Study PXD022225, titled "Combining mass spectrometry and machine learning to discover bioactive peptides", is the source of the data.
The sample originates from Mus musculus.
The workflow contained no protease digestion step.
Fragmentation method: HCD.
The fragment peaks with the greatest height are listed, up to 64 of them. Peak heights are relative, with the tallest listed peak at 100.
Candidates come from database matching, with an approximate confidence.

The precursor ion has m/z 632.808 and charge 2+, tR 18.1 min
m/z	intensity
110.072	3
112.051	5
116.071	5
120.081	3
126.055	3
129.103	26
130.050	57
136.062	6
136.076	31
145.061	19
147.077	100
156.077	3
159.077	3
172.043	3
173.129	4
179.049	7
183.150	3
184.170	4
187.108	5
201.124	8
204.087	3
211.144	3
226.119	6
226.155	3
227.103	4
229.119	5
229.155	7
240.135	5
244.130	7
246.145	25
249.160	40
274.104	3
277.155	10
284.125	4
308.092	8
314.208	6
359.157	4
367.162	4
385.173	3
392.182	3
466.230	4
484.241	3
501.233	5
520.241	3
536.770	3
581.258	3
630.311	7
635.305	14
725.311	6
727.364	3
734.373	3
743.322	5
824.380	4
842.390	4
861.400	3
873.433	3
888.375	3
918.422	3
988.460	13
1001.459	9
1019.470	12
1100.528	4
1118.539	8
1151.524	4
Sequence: IYDKDPEGTVQ
Estimated confidence: almost certain
Chemical formula: C55H85N13O21; Calculated monoisotopic mass: 1263.5983 Da; Bonds covered: 8 of 10; Protein's organism: Mus musculus; Neutral mass: 1263.601 Da
Labelled peaks: 130.050 -> y1-NH3, 136.076 -> imm. Y, 147.077 -> y1, 159.077 -> int GT, 173.129 -> int TV-CO, 201.124 -> int TV, 227.103 -> int PE, 229.119 -> y2-NH3, 244.130 -> int DK, 246.145 -> y2, 249.160 -> a2, 277.155 -> b2, 284.125 -> int PEG, 359.157 -> int DKD, 385.173 -> int PEGT, 392.182 -> b3, 484.241 -> int PEGTV, 501.233 -> b9-H2O++, 630.311 -> y6, 635.305 -> b5, 861.400 -> b7, 873.433 -> y8, 918.422 -> b8, 988.460 -> y9, 1001.459 -> b9-H2O, 1019.470 -> b9, 1100.528 -> b10-H2O, 1118.539 -> b10, 1151.524 -> y10